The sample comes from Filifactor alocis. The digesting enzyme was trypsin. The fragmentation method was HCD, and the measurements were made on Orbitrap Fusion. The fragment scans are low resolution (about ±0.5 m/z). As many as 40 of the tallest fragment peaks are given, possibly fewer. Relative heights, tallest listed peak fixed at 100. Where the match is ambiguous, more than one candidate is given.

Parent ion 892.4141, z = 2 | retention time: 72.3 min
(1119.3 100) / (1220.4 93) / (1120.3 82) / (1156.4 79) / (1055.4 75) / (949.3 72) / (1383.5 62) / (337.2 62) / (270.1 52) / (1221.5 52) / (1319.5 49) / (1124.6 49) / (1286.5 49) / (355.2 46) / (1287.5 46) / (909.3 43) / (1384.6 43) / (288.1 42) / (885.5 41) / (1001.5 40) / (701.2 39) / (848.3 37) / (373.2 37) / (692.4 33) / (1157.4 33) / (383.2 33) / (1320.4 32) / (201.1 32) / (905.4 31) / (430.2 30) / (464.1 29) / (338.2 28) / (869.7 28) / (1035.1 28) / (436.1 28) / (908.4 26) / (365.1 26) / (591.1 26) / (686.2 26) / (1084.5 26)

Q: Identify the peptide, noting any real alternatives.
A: {"EASIYTGITM[+15.9949]AEYYR": "99%"}

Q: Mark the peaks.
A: [(201.1, "b(2)"), (270.1, "b(3)-H2O"), (288.1, "b(3)"), (383.2, "b(4)-H2O"), (692.4, "y(11)(2+)"), (701.2, "y(5)"), (848.3, "y(6)"), (908.4, "a(9)"), (949.3, "y(7)"), (1119.3, "y(9)"), (1120.3, "y(9) M+1"), (1220.4, "y(10)"), (1221.5, "y(10) M+1"), (1383.5, "y(11)"), (1384.6, "y(11) M+1")]

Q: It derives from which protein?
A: V-type ATP synthase alpha chain (atpA, D6GT63), residues 306 to 320.

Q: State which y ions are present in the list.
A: y5, y6, y7, y9, y10 and y11.